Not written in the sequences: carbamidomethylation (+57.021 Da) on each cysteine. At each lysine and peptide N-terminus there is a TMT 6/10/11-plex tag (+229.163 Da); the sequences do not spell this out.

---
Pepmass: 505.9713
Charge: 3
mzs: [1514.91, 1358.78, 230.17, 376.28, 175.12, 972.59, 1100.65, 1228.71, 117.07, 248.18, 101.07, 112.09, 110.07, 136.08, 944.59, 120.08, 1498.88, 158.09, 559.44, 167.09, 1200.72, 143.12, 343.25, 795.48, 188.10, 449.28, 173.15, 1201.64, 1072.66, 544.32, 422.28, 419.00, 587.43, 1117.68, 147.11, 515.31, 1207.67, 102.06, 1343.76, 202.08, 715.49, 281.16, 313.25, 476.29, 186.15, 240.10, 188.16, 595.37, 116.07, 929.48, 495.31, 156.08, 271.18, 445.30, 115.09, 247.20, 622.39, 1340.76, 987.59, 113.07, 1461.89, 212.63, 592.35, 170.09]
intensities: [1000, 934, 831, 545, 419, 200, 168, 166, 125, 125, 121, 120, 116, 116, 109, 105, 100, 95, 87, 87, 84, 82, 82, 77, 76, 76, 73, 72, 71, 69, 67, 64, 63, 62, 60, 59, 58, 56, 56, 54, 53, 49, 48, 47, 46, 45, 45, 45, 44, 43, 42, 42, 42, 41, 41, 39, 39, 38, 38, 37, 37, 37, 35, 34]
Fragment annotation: 175.12 = y1 +R; 544.32 = y4 +QQL; 929.48 = y7 +QQE; 587.43 = b1 +K; 715.49 = b2 +Q; 422.28 = b3++ +Q; 972.59 = b4 +E; 1100.65 = b5 +Q; 1228.71 = b6 +Q; 158.09 = y1-NH3; 271.18 = y2-NH3; 559.44 = a1; 944.59 = a4; 1072.66 = a5; 1200.72 = a6; 101.07 = immonium Q; 102.06 = immonium E; 112.09 = immonium R-NH3; 230.17 = cleaved tag
Leading candidate: KQQEQQLR, 0.99
Mods: only the fixed ones
Elemental formula: C59[13C]8H116N18[15N]2O19
Precursor error: -0.9 ppm
Explained intensity: 36%
Cleavages seen: 7 of 7
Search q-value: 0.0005
Protein: Membrane protein involved in colicin uptake (H16_A1430, Q0KBQ6)
Position in protein: 170-177
Measured neutral mass: 1514.892 Da

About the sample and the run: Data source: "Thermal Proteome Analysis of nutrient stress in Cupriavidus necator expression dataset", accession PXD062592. The specimen is from Cupriavidus necator H16. Sample details: strain: H16; material: cells. The peptides come from proteins digested with trypsin. Acquisition instrument: Q Exactive. Fragment peaks have been charge-reduced to 1+ wherever their charge could be determined.